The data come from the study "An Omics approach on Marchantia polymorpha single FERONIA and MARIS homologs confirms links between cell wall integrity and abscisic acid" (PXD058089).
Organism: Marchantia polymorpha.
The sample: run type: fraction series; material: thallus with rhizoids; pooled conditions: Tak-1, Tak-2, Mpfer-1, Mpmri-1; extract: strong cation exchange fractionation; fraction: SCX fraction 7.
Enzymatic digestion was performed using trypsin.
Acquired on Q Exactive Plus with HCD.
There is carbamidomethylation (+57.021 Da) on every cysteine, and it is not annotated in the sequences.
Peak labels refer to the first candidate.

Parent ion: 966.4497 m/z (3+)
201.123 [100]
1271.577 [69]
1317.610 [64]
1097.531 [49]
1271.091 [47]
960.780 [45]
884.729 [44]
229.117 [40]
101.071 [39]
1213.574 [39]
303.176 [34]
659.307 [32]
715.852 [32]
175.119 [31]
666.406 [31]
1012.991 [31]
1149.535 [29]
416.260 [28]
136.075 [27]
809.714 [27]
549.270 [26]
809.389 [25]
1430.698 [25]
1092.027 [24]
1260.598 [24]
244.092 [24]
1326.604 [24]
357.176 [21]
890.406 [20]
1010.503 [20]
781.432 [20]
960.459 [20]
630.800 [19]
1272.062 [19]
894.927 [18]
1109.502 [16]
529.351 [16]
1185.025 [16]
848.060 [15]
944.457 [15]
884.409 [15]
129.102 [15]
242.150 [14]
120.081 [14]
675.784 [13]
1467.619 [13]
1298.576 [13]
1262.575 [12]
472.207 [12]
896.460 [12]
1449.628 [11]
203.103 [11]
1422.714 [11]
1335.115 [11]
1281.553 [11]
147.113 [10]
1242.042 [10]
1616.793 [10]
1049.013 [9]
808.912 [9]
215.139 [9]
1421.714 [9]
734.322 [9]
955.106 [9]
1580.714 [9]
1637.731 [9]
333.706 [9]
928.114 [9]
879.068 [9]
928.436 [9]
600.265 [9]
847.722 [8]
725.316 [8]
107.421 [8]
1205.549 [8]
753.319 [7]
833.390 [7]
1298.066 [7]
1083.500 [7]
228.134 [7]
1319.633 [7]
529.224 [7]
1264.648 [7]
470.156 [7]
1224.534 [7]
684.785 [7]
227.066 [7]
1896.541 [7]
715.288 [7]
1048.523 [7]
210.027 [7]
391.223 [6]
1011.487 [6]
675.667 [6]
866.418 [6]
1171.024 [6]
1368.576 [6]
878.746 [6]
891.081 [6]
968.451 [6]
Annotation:
101.071: Q immonium
136.075: Y immonium
175.119: y1
201.123: a2
229.117: b2
242.150: int. LQ
244.092: int. QD
303.176: y3
333.706: y6++
357.176: b3
391.223: y7++
416.260: y4
472.207: b4
529.224: b5
529.351: y5
549.270: y10++
600.265: b6
630.800: y11++
659.307: y12++
666.406: y6
675.784: b14-H2O++
684.785: b14++
715.288: b7
715.852: y13++
725.316: b15-H2O++
734.322: b15++
781.432: y7
808.912: y15++
847.722: y25+++
848.060: y25+++ isotope
866.418: y16++
890.406: y26+++
894.927: y17++
896.460: y8
944.457: y18++
960.459: parent-H2O+++
960.780: parent-NH3+++
1010.503: y9
1012.991: y19++
1048.523: y20++
1083.500: y21-NH3++
1092.027: y21++
1097.531: y10
1109.502: b11
1149.535: y22++
1213.574: y24++
1260.598: y11
1262.575: y25-NH3++
1271.091: y25++
1281.553: b13
1298.066: b25++
1298.576: b25++ isotope
1317.610: y12
1326.604: b26++
1335.115: y26++
1368.576: b14
1430.698: y13
1449.628: b15-H2O
1467.619: b15
1580.714: b16
1616.793: y15
1637.731: b17
Possible peptides:
  DLQDGADSAHVGDSVLGYSNDDHLLGAR: 0.99
PTMs: none
Calculated mass: 2896.3224 Da
Explained intensity: 74%
Bonds covered: 26 of 27
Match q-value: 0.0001
From protein: BHLH domain-containing protein (AXG93_723s1170, A0A176VEA5)
Protein positions: 288-315
Organism: Marchantia polymorpha
Observed mass: 2896.327 Da
Residues whose order the peaks leave open: D1-L2